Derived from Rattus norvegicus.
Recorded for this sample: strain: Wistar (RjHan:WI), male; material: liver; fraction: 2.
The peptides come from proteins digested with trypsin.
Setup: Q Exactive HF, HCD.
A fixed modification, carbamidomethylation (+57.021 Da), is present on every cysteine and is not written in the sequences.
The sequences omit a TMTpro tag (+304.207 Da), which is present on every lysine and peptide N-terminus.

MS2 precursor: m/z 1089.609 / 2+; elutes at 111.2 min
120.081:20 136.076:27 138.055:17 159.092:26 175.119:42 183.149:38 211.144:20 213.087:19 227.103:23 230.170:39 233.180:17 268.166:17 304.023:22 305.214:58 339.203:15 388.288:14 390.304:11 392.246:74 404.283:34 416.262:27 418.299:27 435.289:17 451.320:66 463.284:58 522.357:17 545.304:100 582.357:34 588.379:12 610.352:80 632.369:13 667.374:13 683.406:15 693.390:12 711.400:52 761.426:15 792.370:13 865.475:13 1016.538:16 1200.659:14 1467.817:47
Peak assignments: 175.119 (y1 +R); 416.262 (y3 +IQ); 545.304 (y4 +E); 1016.538 (y9); 1200.659 (y11 +AL); 1467.817 (y14 +PGL); 392.246 (b1 +S); 463.284 (b2 +A); 610.352 (b3 +F); 711.400 (b4 +T); 865.475 (b6 +PG); 693.390 (b4-18); 435.289 (a2); 582.357 (a3); 683.406 (a4); 268.166 (PGL internal); 339.203 (PGLA internal); 120.081 (imm(F)); 305.214 (intact tag)
Rank 1: SAFTPGLALGSLVDEIQR (prob. 0.99)
Formula: C91[13C]7H161N23[15N]2O30; Calculated mass: 2177.2017 Da; Backbone bonds with an ion: 10 of 17; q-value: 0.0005; Protein's organism: Rattus norvegicus; Measured neutral mass: 2177.203 Da; Specificity: one end was not made by the enzyme; Order not shown by the fragments: P5-G6, A8-L9, G10-D14, I16-Q17